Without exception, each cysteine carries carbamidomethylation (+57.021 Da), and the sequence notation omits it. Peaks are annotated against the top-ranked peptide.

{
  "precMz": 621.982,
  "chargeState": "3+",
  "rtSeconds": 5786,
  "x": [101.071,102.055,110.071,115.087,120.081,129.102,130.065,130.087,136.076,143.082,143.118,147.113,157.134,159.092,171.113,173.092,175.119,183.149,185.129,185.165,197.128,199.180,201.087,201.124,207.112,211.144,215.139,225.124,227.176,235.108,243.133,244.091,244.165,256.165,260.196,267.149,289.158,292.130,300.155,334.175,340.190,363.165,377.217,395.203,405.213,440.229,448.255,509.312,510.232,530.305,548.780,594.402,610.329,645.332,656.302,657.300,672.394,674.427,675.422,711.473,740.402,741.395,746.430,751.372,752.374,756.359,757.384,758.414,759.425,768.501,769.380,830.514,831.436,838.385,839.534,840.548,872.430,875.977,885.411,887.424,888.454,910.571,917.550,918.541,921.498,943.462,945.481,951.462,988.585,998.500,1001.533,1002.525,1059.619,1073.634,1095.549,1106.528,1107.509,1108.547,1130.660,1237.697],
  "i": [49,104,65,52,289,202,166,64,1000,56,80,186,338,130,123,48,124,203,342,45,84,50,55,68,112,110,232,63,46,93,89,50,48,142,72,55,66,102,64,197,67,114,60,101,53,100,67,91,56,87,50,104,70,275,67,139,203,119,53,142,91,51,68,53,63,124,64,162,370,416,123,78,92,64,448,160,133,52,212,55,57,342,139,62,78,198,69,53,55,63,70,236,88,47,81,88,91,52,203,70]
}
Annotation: 102.055 imm E, 120.081 imm F, 136.076 imm Y, 175.119 y(1), 340.190 internal-PIE, 395.203 y(3), 510.232 y(4), 656.302 b(7), 657.300 y(5), 751.372 b(8)-H2O, 756.359 y(6), 769.380 b(8), 831.436 y(15) 2+, 885.411 y(7), 998.500 y(8), 1095.549 y(9)
Shortlist:
* SDKNPGGLPIEVFDGYR (0.99)
Theoretical neutral mass: 1862.9163 Da; Explained intensity: 22%; Bonds covered: 10 of 16; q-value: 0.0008; Neutral mass: 1862.924 Da
Likely interfering peptide: IGYAAGPIQLIK, charge 2, m/z 622.37; its peaks: 147.113 y(1), 171.113 b(2), 260.196 y(2), 334.175 b(3), 405.213 b(4), 711.473 y(6), 768.501 y(7), 839.534 y(8), 910.571 y(9), 1073.634 y(10), 1130.660 y(11)

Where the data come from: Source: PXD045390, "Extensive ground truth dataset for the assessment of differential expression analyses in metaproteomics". The proteins had been digested by trypsin. Spectra were acquired by HCD fragmentation; the instrument was Orbitrap Exploris 480.